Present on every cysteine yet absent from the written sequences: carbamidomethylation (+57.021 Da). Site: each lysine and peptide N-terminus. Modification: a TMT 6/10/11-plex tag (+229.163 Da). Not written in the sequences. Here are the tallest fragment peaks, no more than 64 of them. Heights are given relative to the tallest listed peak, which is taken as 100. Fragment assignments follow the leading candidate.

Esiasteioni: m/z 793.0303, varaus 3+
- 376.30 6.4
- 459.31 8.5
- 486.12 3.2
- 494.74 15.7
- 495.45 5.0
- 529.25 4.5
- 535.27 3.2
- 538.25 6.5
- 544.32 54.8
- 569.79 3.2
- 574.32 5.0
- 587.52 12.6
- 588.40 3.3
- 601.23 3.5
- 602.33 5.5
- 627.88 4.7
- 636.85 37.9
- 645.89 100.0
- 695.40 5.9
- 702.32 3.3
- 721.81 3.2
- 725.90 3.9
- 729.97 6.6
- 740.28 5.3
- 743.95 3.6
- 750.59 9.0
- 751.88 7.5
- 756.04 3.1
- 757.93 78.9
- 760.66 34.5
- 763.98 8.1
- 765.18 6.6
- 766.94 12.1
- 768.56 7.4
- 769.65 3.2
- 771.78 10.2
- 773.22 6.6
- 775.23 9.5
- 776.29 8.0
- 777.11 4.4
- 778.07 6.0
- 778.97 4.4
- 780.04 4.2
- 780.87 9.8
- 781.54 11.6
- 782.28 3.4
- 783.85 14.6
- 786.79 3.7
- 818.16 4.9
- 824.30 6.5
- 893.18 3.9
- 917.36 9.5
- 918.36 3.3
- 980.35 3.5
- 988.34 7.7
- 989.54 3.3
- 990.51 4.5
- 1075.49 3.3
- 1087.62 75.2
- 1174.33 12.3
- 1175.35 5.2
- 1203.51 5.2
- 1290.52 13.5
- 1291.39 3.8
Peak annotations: y5 486.12; y6 601.23; y8 893.18; y10++ 544.32; y11 1174.33; y11++ 587.52; y13++ 695.40; b3 574.32; b6 917.36; b6++ 459.31; b7 988.34; b7++ 494.74; b8 1075.49; b9 1203.51; b10 1290.52; b10++ 645.89; b13++ 824.30; b10-H2O++ 636.85; y15-NH3++ or y15-H2O++ 771.78; b6 iso1 918.36; b7 iso1 989.54; y11 iso1 1175.35; b10 iso1 1291.39
Possible identities:
1. QSEPFVASQSPPYEDGSADH, probability 99%
Mods: only the fixed ones | Molecular formula: C100[13C]4H150N25[15N]O38 | Theoretical neutral mass: 2376.0709 Da | Error: -0.8 ppm | Intensity explained: 45% | Bond coverage: 10 of 19 | Protein: Potassium channel subfamily K member 1 (Kcnk1, O08581) | Taxon: Mus musculus | Residues the ladder does not order: Q1-E3, P4-V6, G16-H20

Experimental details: This one is from Mus musculus. Cleaved with trypsin. The method of fragmentation was CID. Low-resolution MS/MS; allow 0.5 m/z on fragment masses.